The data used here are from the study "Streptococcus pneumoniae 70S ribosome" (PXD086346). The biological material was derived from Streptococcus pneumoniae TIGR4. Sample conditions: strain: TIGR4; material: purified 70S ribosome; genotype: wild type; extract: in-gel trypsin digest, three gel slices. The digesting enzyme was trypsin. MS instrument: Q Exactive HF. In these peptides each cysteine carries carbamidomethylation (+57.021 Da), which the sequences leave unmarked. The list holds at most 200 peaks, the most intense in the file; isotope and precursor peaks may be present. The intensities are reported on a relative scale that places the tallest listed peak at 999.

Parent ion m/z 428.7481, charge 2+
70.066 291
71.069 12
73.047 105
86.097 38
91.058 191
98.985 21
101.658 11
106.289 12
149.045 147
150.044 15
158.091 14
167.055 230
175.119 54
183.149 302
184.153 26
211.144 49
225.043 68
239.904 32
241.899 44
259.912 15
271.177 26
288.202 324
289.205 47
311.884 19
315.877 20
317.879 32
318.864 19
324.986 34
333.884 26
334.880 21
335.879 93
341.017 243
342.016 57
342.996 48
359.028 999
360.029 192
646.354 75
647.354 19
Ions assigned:
175.119 → y1 +R
288.202 → y2 +I
646.354 → y6
211.144 → b2 +PI
158.091 → y1-NH3
271.177 → y2-NH3
183.149 → a2
70.066 → P immonium
86.097 → L/I immonium
71.069 → P immonium isotope
184.153 → a2 isotope
289.205 → y2 isotope
647.354 → y6 isotope
Peptide candidates: {"PITAADIR": 0.90}
Modifications: none | Molecular formula: C37H65N11O12 | Precursor error: +0.3 ppm | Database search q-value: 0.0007 | Precursor neutral mass: 855.482 Da